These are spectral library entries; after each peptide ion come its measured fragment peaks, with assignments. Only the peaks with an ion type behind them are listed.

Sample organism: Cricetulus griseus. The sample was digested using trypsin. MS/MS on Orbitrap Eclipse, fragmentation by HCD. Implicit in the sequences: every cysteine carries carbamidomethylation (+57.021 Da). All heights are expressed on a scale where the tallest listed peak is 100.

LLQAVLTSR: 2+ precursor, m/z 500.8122
```text
101.071 (I=19) "imm Q"
172.108 (I=3) "internal-QA-28"
175.119 (I=15) "y1"
187.145 (I=6) "internal-LT-28"
197.129 (I=4) "internal-LT-18"
199.181 (I=66) "a2"
200.103 (I=6) "internal-QA"
215.140 (I=6) "internal-LT"
227.176 (I=25) "b2"
242.151 (I=9) "internal-LQ"
262.152 (I=8) "y2"
299.172 (I=4) "internal-QAV"
313.188 (I=6) "internal-LQA"
355.235 (I=16) "b3"
363.200 (I=24) "y3"
378.723 (I=55) "y7-18^2"
387.728 (I=5) "y7^2"
412.256 (I=3) "internal-LQAV"
426.272 (I=8) "b4"
476.284 (I=42) "y4"
575.353 (I=40) "y5"
646.390 (I=82) "y6"
756.439 (I=4) "y7-18"
757.422 (I=13) "y7-17"
774.449 (I=100) "y7"
887.533 (I=9) "y8"
```
Match probability: 99%

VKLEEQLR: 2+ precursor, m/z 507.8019
```text
101.071 (I=1) "imm Q"
102.055 (I=3) "imm E"
175.119 (I=6) "y1"
211.144 (I=2) "b2-17"
228.171 (I=15) "b2"
323.245 (I=2) "b3-18"
341.255 (I=5) "b3"
416.263 (I=4) "y3"
449.754 (I=5) "y7-17^2"
458.268 (I=40) "y7^2"
499.290 (I=2) "parent-17^2"
545.305 (I=10) "y4"
674.347 (I=29) "y5"
787.431 (I=100) "y6"
915.526 (I=3) "y7"
```
Match probability: 99%

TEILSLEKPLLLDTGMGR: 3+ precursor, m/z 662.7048
```text
203.103 (I=43) "a2"
231.098 (I=100) "b2"
330.167 (I=8) "internal-SLE"
344.182 (I=38) "b3"
371.230 (I=9) "internal-LEK"
420.204 (I=12) "y4"
443.251 (I=8) "internal-EILS"
521.252 (I=34) "y5"
536.797 (I=7) "y10^2"
600.843 (I=19) "y11^2"
636.278 (I=39) "y6"
665.364 (I=10) "y12^2"
721.907 (I=10) "y13^2"
749.362 (I=32) "y7"
765.423 (I=66) "y14^2"
821.965 (I=45) "y15^2"
862.446 (I=14) "y8"
878.507 (I=40) "y16^2"
975.528 (I=7) "y9"
1072.583 (I=100) "y10"
1200.681 (I=7) "y11"
```
Match probability: 99%